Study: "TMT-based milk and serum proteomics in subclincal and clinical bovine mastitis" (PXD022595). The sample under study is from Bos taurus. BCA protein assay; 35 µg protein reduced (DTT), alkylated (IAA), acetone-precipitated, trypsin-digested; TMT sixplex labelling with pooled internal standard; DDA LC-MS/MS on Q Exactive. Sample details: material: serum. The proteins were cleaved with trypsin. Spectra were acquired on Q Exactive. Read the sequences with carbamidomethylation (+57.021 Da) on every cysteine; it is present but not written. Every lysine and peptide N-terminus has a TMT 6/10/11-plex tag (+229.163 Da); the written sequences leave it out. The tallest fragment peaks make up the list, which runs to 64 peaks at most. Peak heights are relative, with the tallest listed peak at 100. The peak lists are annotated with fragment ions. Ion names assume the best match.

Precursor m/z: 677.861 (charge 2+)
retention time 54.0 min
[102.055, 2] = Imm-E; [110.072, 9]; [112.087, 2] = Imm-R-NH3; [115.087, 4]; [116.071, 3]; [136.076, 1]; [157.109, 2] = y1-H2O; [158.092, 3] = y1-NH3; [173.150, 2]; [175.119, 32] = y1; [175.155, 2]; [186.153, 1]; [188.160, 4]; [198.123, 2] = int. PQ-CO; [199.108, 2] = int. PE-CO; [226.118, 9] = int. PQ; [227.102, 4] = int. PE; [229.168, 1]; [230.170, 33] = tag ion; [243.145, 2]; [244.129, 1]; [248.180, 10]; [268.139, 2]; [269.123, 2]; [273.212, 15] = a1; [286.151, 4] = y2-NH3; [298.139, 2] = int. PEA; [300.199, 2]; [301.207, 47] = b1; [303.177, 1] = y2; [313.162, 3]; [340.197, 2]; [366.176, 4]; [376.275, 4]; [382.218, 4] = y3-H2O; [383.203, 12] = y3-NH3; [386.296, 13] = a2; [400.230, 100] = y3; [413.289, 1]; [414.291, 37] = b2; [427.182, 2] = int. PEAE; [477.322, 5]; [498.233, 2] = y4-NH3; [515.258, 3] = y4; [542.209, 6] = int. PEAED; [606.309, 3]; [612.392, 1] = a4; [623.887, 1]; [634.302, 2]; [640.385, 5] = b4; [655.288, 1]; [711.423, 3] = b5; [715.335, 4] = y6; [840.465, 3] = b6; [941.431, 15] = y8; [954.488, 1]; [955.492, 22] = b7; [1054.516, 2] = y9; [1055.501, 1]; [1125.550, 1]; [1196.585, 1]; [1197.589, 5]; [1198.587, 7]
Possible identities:
#1 AIPEAEDPQR [0.99]
Share of listed intensity explained: 82%
Backbone bonds with an ion: 8 of 9
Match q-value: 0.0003
Protein: Inhibitor of carbonic anhydrase (INHCA, A0A3Q1MUV9)
Organism: Bos taurus
Neutral mass: 1353.707 Da
Residues the ladder does not order: P3-E4